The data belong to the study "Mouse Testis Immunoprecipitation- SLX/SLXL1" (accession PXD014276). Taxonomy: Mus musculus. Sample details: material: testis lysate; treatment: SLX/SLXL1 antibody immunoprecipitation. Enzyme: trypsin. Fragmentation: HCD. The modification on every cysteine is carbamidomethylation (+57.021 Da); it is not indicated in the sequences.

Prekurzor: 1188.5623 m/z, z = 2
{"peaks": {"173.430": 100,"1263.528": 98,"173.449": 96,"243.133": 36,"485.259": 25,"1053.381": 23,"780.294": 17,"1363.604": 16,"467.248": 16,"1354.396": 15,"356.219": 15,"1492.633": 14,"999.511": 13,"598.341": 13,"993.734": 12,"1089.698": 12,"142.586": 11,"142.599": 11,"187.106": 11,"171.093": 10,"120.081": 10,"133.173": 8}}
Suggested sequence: ELLELSSLEVPLSADNDDECK, high
Mods: only the fixed ones; Precursor error: +2.1 ppm; Matched intensity: 42%; Bond coverage: 7 of 20; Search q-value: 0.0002; From protein: Tudor domain-containing protein 6 (Tdrd6, P61407); Protein's organism: Mus musculus; Observed mass: 2375.110 Da; Order taken from the database: E1-L2, S6-V10, P11-L12, S13-D15, N16-K21
Peak assignments:
- 780.294: y6
- 1053.381: y9
- 1263.528: y11
- 243.133: b2
- 356.219: b3
- 485.259: b4
- 598.341: b5
- 467.248: b4-H2O